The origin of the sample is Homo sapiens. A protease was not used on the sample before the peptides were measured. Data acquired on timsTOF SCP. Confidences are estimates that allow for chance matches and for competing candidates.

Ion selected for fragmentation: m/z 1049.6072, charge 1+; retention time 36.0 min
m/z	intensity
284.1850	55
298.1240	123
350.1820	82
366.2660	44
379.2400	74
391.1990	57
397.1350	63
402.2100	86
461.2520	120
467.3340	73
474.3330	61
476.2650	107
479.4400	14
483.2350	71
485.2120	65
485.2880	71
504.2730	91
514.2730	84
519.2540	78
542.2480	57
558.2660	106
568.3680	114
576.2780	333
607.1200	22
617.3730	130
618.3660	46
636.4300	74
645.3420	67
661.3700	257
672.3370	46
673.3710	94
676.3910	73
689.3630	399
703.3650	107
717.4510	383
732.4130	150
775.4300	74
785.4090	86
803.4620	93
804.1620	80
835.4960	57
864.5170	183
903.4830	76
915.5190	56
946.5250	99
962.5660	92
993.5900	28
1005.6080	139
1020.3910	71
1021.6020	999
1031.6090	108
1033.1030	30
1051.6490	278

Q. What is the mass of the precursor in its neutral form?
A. Neutral mass = 1 × (m/z − 1.00728) = 1048.600 Da.

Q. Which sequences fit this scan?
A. GQFKDIITK, near certain

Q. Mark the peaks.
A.
391.1990 → int. FKD
461.2520 → b4+
474.3330 → y4+
519.2540 → int. QFKD
558.2660 → b5-H2O+
576.2780 → b5+
661.3700 → a6+
672.3370 → b6-NH3+
689.3630 → b6+
717.4510 → y6+
785.4090 → b7-NH3+
864.5170 → y7+
903.4830 → b8+